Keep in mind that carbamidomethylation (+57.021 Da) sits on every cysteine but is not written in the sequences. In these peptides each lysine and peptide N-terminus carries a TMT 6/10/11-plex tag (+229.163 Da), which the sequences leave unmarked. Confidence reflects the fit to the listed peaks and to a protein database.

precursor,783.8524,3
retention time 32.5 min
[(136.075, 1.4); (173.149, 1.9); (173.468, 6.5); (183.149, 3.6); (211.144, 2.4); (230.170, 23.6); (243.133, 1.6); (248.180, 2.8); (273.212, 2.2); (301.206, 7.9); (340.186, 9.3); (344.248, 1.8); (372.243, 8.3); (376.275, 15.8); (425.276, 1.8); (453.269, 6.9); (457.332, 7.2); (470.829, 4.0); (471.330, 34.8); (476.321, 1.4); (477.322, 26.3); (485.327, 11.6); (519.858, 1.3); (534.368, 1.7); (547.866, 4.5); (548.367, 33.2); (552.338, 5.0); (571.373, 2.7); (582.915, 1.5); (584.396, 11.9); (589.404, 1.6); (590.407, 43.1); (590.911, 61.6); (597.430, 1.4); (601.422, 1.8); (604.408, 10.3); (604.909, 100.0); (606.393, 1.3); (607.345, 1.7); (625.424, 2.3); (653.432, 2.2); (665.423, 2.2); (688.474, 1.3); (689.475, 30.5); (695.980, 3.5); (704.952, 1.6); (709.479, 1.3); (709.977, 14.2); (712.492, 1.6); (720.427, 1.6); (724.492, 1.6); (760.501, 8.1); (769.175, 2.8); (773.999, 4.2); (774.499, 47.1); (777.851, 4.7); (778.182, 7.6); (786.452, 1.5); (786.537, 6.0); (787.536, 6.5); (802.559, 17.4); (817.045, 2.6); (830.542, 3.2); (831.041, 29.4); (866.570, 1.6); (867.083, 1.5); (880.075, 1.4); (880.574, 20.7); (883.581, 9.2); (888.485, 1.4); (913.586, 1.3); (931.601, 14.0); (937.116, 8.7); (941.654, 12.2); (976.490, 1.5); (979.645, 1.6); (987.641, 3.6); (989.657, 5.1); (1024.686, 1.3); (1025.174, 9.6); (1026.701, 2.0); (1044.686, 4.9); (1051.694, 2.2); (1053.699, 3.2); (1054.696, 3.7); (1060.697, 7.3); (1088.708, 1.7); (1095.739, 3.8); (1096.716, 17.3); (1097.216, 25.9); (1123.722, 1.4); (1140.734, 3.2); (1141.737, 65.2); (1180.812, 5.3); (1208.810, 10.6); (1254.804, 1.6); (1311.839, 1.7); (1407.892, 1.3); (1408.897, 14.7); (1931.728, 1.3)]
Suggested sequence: AALVKPGIPLEIVLTK
Conf.: 99%
Calculated monoisotopic mass: 2348.5379 Da
Explained intensity: 75%
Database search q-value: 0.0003
Order not shown by the fragments: none
Fragment ions:
mz,ion
376.275,y1
477.322,y2
590.407,y3
689.475,y4
802.559,y5
931.601,y6
1044.686,y7
1141.737,y8
571.373,y8++
1311.839,y10
1408.897,y11
704.952,y11++
883.581,y12++
989.657,y14++
1025.174,y15++
301.206,b1
372.243,b2
485.327,b3
584.396,b4
941.654,b5
471.330,b5++
519.858,b6++
548.367,b7++
1208.810,b8
604.909,b8++
653.432,b9++
709.977,b10++
774.499,b11++
831.041,b12++
880.574,b13++
937.116,b14++
987.641,b15++
913.586,y6-H2O
1123.722,y8-H2O
273.212,a1
344.248,a2
457.332,a3
1180.812,a8
777.851,prec-H2O+++
778.182,prec-NH3+++
183.149,int. IP-CO
211.144,int. IP
243.133,int. LE
340.186,int. PLE
453.269,int. IPLE
552.338,int. PLEIV
607.345,int. PGIPLE
625.424,int. KPGI
665.423,int. PLEIVL
230.170,whole tag

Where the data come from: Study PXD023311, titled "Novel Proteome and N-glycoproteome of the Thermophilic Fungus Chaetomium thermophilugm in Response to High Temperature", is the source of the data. The analysed material came from Thermochaetoides thermophila. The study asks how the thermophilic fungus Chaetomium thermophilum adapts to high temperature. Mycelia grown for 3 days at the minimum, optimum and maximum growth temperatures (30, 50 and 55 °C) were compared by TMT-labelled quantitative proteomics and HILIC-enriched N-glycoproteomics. Experimental condition: strain: CGMCC 3.17990; material: mycelium; medium: CCM medium; time: 3 days growth; temperature: 30, 50 and 55 °C mixed in one TMT set; fraction: 13. Proteins were cut into peptides with trypsin. Acquired on Q Exactive Plus with HCD.